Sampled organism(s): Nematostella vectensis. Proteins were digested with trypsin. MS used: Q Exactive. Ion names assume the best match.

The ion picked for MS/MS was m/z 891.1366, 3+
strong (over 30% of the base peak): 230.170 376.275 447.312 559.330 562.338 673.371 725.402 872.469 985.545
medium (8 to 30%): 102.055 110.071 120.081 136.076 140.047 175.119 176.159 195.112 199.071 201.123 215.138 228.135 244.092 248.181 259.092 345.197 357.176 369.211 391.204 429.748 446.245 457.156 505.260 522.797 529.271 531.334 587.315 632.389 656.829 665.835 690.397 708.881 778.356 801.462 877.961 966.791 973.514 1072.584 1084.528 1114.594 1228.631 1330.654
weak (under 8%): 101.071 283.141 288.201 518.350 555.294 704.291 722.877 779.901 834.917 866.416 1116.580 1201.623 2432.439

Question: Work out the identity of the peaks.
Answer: 102.06 is imm E, 120.08 is imm F, 136.08 is imm Y, 199.07 is b2-18, 215.14 is internal TI, 228.14 is internal IN, 230.17 is intact tag, 244.09 is internal NE, 259.09 is internal EE, 357.18 is internal EIN, 376.28 is y1, 429.75 is b6^2, 447.31 is y2, 562.34 is y3, 656.83 is b10-18^2, 665.84 is b10^2, 725.40 is y4, 801.46 is b5, 834.92 is b13-18^2, 872.47 is y5, 973.51 is b7, 985.55 is y6, 1072.58 is b8, 1114.59 is y7, 1201.62 is b9, 1228.63 is y8, 1330.65 is b10

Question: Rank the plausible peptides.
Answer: DTINK[TMT6plex]GDVEEINELFYDAK[TMT6plex]
Reliability: very strong, 99%

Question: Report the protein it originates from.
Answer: RuvB-like helicase (NEMVEDRAFT_v1g186514, A7S760), residues 422 to 440.

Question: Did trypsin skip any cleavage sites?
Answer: 1 missed, following K5.

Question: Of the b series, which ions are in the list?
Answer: b5, b6, b7, b8, b9 and b10.